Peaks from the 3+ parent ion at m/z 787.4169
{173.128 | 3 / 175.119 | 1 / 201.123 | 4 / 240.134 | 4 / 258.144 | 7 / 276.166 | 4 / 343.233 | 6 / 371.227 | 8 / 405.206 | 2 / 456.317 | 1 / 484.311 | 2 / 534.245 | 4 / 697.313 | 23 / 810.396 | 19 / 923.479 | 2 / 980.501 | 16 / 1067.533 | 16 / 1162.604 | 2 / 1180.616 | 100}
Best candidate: (pyro)-QIKLQIWDTAGQESFRSITR (60%) or something unlisted (40%)
Fragment assignments:
mz,ion
175.12,y1
276.17,y2
1180.62,b10
1162.60,b10-H2O
173.13,internal-SI-CO
201.12,internal-SI

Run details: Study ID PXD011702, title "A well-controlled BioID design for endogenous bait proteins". The material is from Homo sapiens. The study develops a BioID proximity-labelling design for endogenous p53 in which a T2A-BirA* module is knocked into the TP53 locus and a base editor converts T2A cleavage into a p53-BirA* fusion, giving isogenic control and bait populations. Endogenous-design samples are compared with forced overexpression of p53-BirA* and parental controls by label-free quantification after doxorubicin treatment, in biological triplicate. The sample: strain: HCT116; material: cells; treatment: doxorubicin and biotin; dose: doxorubicin 1 µM; biotin 50 µM; time: 24 h; medium: McCoy's 5A with dialyzed FBS; extract: streptavidin enrichment of biotinylated proteins. Digested with trypsin. Analysis was carried out on Q Exactive. These are deconvoluted peaks, so an ion of higher charge, the precursor included, can appear at its 1+ m/z.